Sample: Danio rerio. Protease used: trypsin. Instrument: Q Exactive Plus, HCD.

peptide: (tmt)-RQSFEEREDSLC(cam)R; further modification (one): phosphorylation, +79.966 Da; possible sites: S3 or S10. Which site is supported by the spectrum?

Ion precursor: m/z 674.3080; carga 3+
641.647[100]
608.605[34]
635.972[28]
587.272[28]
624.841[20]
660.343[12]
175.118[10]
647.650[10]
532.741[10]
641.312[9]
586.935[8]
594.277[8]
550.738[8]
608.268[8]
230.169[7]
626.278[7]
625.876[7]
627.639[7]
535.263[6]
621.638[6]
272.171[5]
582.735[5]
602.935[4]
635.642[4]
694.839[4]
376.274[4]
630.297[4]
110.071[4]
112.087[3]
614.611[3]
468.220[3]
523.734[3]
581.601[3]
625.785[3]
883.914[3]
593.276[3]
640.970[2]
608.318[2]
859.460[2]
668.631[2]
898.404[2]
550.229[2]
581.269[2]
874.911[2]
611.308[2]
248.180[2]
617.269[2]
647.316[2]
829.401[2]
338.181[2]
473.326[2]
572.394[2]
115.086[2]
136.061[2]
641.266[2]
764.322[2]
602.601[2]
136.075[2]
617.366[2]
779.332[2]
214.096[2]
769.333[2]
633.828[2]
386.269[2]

Localization to S3 is in line with y7²⁺ at 468.220, y8²⁺ at 532.741 and y4 at 535.263; localization to S10 is not. S3 is the modified position, so the peptide reads (tmt)-RQS(ph)FEEREDSLC(cam)R.

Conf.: 99%
Marked peaks: 112.09 = immonium R-NH3, 175.12 = y1, 230.17 = whole tag, 386.27 = b1, 468.22 = y7²⁺, 523.73 = y8-H2O²⁺, 532.74 = y8²⁺, 535.26 = y4, 641.65 = precursor-H3PO4³⁺, 668.63 = precursor-NH3³⁺, 694.84 = b9-H3PO4²⁺, 769.33 = y12-H3PO4²⁺, 779.33 = y6, 859.46 = b5-H3PO4, 874.91 = b12-H3PO4²⁺